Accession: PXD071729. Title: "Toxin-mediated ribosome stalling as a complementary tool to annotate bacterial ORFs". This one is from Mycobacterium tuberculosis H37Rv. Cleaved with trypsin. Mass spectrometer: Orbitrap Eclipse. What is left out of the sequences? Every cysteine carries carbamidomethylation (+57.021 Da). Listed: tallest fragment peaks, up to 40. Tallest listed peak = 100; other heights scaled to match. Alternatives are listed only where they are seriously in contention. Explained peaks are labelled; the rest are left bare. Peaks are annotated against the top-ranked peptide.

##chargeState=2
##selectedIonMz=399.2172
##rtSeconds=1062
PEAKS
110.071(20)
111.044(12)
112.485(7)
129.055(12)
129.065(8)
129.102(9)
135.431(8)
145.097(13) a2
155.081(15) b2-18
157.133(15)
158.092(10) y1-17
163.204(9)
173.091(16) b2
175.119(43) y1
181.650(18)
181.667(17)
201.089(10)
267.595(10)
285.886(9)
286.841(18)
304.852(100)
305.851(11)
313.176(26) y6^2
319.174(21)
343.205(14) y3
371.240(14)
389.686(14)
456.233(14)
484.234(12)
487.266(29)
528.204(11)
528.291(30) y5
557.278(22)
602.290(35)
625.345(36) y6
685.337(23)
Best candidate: TAPGQPAR 95%
Elemental formula: C33H56N12O11
Calculated monoisotopic mass: 796.4192 Da
Error: +0.9 ppm
From protein: Probable peptidoglycan glycosyltransferase FtsW (ftsW, P9WN97)
Stretches of unproven order: T1-A2, G4-Q5, P6-A7